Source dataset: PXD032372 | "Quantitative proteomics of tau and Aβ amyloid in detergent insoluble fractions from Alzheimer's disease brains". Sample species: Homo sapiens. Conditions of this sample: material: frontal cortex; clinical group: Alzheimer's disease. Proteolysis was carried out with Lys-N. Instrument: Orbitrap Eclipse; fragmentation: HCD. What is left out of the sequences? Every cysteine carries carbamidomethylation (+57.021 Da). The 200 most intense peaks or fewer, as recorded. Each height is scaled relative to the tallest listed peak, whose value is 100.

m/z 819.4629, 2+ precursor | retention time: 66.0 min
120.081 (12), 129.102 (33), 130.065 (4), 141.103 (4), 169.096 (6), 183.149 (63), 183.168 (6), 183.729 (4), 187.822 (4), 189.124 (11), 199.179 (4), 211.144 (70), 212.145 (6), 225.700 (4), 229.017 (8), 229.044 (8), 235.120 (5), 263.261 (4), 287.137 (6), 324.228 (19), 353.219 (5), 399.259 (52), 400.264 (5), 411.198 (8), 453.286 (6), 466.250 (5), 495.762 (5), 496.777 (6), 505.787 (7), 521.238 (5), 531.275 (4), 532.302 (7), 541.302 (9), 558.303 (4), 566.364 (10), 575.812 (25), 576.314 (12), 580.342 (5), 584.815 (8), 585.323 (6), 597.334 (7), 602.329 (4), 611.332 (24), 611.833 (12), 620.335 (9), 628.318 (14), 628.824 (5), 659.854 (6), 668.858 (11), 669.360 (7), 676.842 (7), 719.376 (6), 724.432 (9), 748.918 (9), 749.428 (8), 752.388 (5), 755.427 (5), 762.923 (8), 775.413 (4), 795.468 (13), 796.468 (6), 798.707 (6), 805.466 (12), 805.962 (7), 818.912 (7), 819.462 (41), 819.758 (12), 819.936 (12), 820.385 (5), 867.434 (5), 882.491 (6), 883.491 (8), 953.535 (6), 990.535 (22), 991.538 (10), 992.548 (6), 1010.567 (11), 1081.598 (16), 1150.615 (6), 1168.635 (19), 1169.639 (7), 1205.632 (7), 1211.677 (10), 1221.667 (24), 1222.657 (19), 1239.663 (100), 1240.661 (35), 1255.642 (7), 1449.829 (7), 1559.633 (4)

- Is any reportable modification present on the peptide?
  None.

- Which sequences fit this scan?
  KPVQISAASQASAPILG
Confidence: very strong
Not ruled out: none in contention

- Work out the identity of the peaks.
  - b(13), 1239.66
- int. PI, 211.14
- int. PI-CO, 183.15
- y(4), 399.26
- precursor(2+), 819.46
- b(13) M+1, 1240.66
- b(12)-H2O(2+), 575.81
- b(13)-H2O(2+), 611.33
- b(13)-H2O, 1221.67
- b(12), 1168.64
- int. PIL, 324.23
- b(11), 1081.60
- b(8), 795.47
- b(13)-H2O(2+) M+1, 611.83
- b(12)-H2O(2+) M+1, 576.31
- b(14)(2+), 668.86
- y(2), 189.12
- b(10), 1010.57
- a(13), 1211.68
- b(5), 566.36
- b(13)(2+), 620.34
- b(7), 724.43
- b(11)(2+), 541.30
- b(12)(2+), 584.82
- b(12) M+1, 1169.64
- b(15), 1449.83
- b(10)(2+), 505.79
- b(11)-H2O(2+), 532.30
- b(14)(2+) M+1, 669.36
- b(12)-H2O, 1150.62
- b(14)-H2O(2+), 659.85
- b(9), 882.49
- int. AP, 169.10
- b(4), 453.29
- int. PI M+1, 212.15
- int. ASQ, 287.14
- b(10)-H2O(2+), 496.78
- b(8) M+1, 796.47
- y(4) M+1, 400.26
- int. AP-CO, 141.10

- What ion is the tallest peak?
  What appears at m/z 1239.663 is b(13), namely the first 13 residues (KPVQISAASQASA), charge 1+.

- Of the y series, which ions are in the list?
  y2 and y4.

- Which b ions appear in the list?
  b4, b5, b7, b8, b9, b10, b11, b12, b13, b14 and b15.

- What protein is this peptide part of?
  Microtubule-associated protein 6 (MAP6, Q96JE9), residues 176 to 192.